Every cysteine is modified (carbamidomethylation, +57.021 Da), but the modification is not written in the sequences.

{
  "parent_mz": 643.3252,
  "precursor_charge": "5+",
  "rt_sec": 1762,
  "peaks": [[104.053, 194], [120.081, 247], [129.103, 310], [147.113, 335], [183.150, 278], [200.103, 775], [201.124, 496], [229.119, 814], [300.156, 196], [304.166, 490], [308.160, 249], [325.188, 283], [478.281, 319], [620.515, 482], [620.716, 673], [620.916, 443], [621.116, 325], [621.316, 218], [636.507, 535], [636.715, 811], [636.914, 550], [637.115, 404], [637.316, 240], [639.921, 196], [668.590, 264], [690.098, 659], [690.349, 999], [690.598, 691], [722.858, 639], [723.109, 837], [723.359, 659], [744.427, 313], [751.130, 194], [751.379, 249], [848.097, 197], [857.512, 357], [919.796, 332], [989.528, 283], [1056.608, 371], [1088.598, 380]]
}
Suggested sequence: NPIMSQCFDRSELSDKKRPETVATQFK
Confidence: 60%
Lower-ranked matches: none close
Observed mass: 3211.590 Da
Peak labels:
mz,ion
620.716,y_26^5 iso1
620.515,y_26^5
620.916,y_26^5 iso2
147.113,y_1
919.796,y_23+++
621.116,y_26^5 iso3
478.281,y_12+++
129.103,y_1-H2O
325.188,b_3
308.160,b_3-NH3
120.081,Imm-F
848.097,y_21+++
639.921,parent-NH3^5
104.053,Imm-M

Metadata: Derived from Homo sapiens. Conditions of this sample: strain: HUVEC; material: endothelial cell lysate immunoprecipitate; treatment: VEGF; time: 60 min; method: nanoLC-MS/MS Q Exactive, label-free DDA. Proteolysis was carried out with trypsin. Spectra were acquired by HCD fragmentation.